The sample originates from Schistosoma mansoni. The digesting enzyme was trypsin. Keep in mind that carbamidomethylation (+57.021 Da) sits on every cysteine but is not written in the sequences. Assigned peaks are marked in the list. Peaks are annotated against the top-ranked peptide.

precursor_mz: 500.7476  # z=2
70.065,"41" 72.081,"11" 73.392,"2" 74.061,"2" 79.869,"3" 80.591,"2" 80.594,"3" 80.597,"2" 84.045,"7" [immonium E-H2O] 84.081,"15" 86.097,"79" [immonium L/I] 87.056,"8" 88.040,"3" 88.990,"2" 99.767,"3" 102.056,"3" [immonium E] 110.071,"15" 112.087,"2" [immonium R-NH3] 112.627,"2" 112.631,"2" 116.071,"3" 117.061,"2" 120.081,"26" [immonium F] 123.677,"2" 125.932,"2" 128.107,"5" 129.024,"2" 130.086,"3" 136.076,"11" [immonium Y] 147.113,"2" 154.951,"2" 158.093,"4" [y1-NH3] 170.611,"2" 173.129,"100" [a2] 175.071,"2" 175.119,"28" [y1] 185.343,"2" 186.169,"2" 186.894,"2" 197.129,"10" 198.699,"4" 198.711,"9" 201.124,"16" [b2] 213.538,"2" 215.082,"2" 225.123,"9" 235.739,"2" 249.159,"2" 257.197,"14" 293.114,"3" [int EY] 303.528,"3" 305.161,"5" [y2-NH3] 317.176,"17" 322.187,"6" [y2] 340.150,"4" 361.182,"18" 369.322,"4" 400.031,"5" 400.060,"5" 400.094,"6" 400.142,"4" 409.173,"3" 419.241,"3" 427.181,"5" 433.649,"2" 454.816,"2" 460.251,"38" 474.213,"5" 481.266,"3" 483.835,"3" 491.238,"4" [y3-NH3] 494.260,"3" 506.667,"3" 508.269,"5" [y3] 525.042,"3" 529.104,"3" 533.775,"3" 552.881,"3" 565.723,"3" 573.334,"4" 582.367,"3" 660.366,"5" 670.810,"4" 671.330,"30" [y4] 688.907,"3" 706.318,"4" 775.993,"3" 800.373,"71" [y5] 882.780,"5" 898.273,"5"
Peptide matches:
1. SIEYWFR 0.99
PTMs: none | Chemical formula: C49H65N11O12 | Calculated mass: 999.4814 Da | Error: -0.8 ppm | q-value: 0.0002 | Order taken from the database: S1-I2